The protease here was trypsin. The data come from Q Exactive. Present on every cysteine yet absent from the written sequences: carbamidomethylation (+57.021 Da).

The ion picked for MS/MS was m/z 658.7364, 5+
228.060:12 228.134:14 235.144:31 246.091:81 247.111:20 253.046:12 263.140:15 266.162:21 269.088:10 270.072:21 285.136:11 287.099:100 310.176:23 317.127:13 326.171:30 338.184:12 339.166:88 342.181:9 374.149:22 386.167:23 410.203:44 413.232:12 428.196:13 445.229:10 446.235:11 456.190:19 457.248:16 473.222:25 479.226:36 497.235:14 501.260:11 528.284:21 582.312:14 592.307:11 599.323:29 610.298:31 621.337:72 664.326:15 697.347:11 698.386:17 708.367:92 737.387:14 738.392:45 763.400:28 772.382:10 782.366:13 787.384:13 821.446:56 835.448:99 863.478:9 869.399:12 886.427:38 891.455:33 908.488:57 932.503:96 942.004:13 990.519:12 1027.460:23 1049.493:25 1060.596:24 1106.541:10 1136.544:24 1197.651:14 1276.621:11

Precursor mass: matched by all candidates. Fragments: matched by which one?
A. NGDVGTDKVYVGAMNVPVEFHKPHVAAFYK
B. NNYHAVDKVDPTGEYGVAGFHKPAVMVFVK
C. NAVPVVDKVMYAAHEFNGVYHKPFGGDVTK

A.

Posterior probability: 99%
Peak labels:
  287.099 b3
  835.448 y7
  932.503 y8
  738.392 internal PVEFHK
  886.427 b9
  610.298 internal PVEFH
  326.171 internal PVE
  599.323 y5
  1049.493 b10
  1060.596 y9
  386.167 b4
  310.176 y2
  374.149 internal GAMN
  270.072 b3-NH3
  528.284 y4
  698.386 y6
  457.248 y3
  737.387 y12 2+
  228.134 internal VGA
  1197.651 y10
  317.127 internal AMN
  942.004 y16 2+
  413.232 internal FHK
  869.399 b9-NH3
  1276.621 b13
  269.088 b3-H2O
  1106.541 b21-H2O 2+